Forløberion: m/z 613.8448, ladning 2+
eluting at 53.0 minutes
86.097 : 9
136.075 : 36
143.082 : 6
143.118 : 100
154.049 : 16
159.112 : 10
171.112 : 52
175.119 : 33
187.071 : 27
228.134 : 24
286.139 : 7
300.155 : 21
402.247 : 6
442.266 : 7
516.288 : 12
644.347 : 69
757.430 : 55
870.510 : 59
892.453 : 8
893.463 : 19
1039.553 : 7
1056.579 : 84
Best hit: AVGELIQNQVR
Match confidence: 0.99
Not ruled out: none close
Modifications: none; Molecular formula: C52H91N17O17; Explained intensity: 85%; Bond coverage: 8 of 10; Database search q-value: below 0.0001; Measured neutral mass: 1225.675 Da; Stretches of unproven order: A1-V2, Q9-V10
Peak assignments: immonium L/I (86.10); a2 (143.12); b2 (171.11); y1 (175.12); GE internal (187.07); b3 (228.13); VGE internal (286.14); GEL internal (300.16); y3 (402.25); y4 (516.29); y5 (644.35); y6 (757.43); y7 (870.51); y9-NH3 (1039.55); y9 (1056.58)

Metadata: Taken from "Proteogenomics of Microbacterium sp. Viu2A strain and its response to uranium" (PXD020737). The sample was taken from Microbacterium sp. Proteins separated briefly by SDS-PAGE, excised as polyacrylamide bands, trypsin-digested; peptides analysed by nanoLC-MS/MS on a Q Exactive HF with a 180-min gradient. Sample details: strain: Viu2A. Protein cleavage by trypsin. The peptides were measured on Q Exactive HF.